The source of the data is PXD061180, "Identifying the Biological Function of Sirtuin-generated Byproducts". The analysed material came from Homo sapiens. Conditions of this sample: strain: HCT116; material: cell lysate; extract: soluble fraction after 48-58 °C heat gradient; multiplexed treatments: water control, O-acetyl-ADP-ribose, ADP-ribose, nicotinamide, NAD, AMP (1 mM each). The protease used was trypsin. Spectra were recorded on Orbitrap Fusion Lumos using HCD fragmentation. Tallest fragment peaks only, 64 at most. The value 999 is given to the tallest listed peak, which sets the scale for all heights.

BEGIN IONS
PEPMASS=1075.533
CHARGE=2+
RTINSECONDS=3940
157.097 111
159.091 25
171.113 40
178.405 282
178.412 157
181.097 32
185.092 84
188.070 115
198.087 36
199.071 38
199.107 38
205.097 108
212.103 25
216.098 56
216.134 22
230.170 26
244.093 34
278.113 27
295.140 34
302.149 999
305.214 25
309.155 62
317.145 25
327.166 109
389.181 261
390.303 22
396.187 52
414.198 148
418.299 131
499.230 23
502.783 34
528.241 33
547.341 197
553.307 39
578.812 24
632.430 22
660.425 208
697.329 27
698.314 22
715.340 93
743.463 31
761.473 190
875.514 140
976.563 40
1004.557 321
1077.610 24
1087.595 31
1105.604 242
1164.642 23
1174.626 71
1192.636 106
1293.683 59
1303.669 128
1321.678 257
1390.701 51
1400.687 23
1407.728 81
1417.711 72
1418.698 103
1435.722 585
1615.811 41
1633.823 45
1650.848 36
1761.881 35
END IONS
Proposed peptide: (tmtpro)-LELTNETSENPTQSPW [very strong, 99%]
Modified residues: a TMTpro tag on the N-terminus; Bond coverage: 14 of 15; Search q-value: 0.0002; From protein: Mitotic checkpoint serine/threonine-protein kinase BUB1 beta (BUB1B, O60566); Protein positions: 707-722; Taxon: Homo sapiens; Peptide ends: one end was not made by the enzyme; Stretches of unproven order: P11-T12
Fragment annotation: internal-SP-CO 157.10, Imm-W 159.09, internal-PT-CO 171.11, internal-PT-H2O 181.10, internal-SP 185.09, internal-TN-H2O 198.09, internal-PT 199.11, y1 205.10, internal-NP 212.10, internal-TN 216.10, internal-NE 244.09, y2 302.15, intact tag 305.21, internal-PTQ-H2O 309.16, internal-TQS 317.15, internal-PTQ 327.17, y3 389.18, a1 390.30, internal-PTQS 414.20, b1 418.30, y4-H2O 499.23, b2 547.34, a3 632.43, b3 660.43, y6-H2O 697.33, y6-NH3 698.31, y6 715.34, b4-H2O 743.46, b4 761.47, b5 875.51, a6 976.56, b6 1004.56, a7 1077.61, b7-H2O 1087.60, b7 1105.60, a8 1164.64, b8-H2O 1174.63, b8 1192.64, a9 1293.68, b9-H2O 1303.67, b9 1321.68, a10 1407.73, b10-H2O 1417.71, b10-NH3 1418.70, b10 1435.72, b12-H2O 1615.81, b12 1633.82, b13 1761.88